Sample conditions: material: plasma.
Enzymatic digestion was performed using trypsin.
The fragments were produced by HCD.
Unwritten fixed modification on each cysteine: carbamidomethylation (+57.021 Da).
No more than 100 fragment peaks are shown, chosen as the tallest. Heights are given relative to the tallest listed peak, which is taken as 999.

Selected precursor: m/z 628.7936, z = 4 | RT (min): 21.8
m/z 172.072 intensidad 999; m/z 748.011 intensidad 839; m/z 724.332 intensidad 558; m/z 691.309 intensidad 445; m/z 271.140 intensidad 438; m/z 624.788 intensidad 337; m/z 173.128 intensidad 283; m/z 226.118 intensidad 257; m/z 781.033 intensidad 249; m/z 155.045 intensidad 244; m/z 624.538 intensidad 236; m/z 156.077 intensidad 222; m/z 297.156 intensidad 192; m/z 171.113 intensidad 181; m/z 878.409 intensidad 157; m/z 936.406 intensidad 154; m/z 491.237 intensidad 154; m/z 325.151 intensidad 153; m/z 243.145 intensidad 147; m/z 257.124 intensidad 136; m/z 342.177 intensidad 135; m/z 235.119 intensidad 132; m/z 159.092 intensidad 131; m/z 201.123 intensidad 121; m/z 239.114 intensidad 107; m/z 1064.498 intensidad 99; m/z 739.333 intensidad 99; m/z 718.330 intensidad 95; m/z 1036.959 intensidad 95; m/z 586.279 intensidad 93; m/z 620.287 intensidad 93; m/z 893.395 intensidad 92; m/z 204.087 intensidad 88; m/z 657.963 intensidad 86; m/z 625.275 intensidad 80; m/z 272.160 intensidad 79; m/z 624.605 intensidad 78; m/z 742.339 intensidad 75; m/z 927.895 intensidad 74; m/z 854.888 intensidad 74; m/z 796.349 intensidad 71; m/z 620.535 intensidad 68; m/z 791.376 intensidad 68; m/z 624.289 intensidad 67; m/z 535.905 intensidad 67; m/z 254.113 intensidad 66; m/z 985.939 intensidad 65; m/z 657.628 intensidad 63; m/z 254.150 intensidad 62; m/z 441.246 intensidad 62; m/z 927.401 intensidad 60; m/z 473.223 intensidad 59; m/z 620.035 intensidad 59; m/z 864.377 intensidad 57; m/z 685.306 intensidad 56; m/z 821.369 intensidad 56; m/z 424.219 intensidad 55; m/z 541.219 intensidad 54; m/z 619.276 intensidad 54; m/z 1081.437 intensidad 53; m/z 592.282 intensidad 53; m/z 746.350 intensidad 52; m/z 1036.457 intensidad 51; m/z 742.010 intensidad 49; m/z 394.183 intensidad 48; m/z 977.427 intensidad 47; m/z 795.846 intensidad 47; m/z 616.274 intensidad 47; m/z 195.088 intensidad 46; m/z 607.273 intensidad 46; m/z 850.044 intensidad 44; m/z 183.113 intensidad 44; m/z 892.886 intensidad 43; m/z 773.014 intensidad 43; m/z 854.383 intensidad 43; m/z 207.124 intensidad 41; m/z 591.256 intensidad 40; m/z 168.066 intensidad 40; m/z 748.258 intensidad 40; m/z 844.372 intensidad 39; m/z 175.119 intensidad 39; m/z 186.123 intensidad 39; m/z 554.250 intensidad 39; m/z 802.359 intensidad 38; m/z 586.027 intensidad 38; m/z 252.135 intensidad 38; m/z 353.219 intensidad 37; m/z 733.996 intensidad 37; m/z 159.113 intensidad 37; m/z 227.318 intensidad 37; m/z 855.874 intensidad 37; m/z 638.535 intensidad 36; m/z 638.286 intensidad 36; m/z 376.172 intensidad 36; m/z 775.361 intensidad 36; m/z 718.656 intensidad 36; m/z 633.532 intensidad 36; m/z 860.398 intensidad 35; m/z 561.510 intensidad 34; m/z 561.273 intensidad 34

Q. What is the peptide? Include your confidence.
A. GNVAVTVSGHTCQHWSAQTPHTH - 99%

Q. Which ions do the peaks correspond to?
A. y1 (156.077), y2 (257.124), y3 (394.183), y4 (491.237), y5 (592.282), y7 (791.376), y8 (878.409), y9 (1064.498), y13++ (795.846), y14++ (864.377), y15++ (892.886), y16++ (936.406), y16+++ (624.605), y17++ (985.939), y17+++ (657.628), y18++ (1036.457), y18+++ (691.309), y19+++ (724.332), y20+++ (748.011), y21+++ (781.033), y21++++ (586.027), b2 (172.072), b3 (271.140), b4 (342.177), b5 (441.246), y2-H2O (239.114), y3-H2O (376.172), y4-H2O (473.223), y8-H2O (860.398), y16-H2O++ (927.401), y16-NH3++ (927.895), y17-NH3++ (977.427), b2-NH3 (155.045), b3-NH3 (254.113), b4-NH3 (325.151), b5-NH3 (424.219), a3 (243.145), precursor-H2O++++ (624.289), precursor-NH3++++ (624.538), int. VA (171.113), int. VT-CO (173.128), int. VT-H2O (183.113), int. GH (195.088), int. VT (201.123), int. PH-CO (207.124), int. PH (235.119), int. AVT-H2O (254.150), int. AVT (272.160), imm W (159.092), y21++++ iso1 (586.279), precursor-NH3++++ iso1 (624.788), y17+++ iso1 (657.963), y13++ iso1 (796.349), y15++ iso1 (893.395), y18++ iso1 (1036.959)